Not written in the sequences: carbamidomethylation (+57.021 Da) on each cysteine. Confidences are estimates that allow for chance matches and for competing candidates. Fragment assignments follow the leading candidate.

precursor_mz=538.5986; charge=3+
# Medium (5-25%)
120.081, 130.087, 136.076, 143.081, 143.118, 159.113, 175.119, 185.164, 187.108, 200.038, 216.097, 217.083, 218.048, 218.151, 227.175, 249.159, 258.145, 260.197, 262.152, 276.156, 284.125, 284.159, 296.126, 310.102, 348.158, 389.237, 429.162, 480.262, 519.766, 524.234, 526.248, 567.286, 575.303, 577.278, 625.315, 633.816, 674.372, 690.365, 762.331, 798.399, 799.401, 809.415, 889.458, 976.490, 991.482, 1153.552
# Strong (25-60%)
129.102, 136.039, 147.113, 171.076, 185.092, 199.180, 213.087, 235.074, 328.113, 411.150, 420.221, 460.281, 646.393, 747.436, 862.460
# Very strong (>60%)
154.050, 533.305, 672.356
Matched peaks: 129.102 is y(1)-H2O; 130.087 is y(1)-NH3; 147.113 is y(1); 171.076 is b(2)-CH4SO; 235.074 is b(2); 258.145 is y(2)-H2O; 276.156 is y(2); 284.125 is int. PDA; 284.159 is b(3)-CH4SO; 348.158 is b(3); 389.237 is y(3); 460.281 is y(4); 519.766 is y(9) 2+; 526.248 is int. PDALE; 575.303 is y(5); 577.278 is y(10) 2+; 625.315 is y(11)-NH3 2+; 633.816 is y(11) 2+; 672.356 is y(6); 690.365 is y(12) 2+; 809.415 is y(7); 1153.552 is y(10)
Proposed sequence: SM[+15.9949]ILDTQHPDALEK (confidence 99%)
Bonds covered: 11 of 13
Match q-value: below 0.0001
From protein: Titin (sls, Q9I7U4)
Location: 2186-2199
Protein's organism: Drosophila melanogaster
Precursor neutral mass: 1612.774 Da
Order not shown by the fragments: S1-M2, T6-Q7
Probably mixed in: DPDTIISASR/2 at m/z 537.77, with 175.119 is y(1); 213.087 is b(2); 262.152 is y(2); 328.113 is b(3); 420.221 is y(4); 429.162 is b(4); 533.305 is y(5); 646.393 is y(6); 747.436 is y(7); 862.460 is y(8)

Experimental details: Sample: Drosophila melanogaster. Experimental condition: material: flight muscle. Digested with trypsin. Mass spectrometer Q Exactive HF, fragmentation HCD.